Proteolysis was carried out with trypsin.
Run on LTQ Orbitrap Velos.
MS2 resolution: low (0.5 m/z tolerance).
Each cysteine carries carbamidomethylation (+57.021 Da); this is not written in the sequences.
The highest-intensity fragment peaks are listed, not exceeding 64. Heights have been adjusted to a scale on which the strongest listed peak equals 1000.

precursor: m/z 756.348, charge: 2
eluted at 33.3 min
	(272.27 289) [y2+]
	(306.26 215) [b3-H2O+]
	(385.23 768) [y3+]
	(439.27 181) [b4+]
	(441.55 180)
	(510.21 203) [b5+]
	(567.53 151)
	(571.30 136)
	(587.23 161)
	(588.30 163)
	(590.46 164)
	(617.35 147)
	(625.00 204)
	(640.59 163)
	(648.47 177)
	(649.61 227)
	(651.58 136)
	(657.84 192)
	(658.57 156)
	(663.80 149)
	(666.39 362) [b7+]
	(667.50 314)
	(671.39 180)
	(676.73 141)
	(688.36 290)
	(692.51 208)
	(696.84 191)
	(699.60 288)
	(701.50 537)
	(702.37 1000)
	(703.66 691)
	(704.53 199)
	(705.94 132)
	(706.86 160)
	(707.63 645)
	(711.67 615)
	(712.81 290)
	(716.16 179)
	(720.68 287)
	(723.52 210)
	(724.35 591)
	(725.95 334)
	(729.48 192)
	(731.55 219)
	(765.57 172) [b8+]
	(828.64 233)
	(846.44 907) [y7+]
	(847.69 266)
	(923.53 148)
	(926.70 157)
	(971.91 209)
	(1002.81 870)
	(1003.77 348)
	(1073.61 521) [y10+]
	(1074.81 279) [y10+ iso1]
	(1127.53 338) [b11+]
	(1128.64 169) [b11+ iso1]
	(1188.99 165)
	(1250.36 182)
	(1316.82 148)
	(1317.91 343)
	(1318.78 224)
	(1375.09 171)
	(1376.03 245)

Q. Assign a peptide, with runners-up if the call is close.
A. HGEDAGVVCSDIPR
Confidence: confident, 99%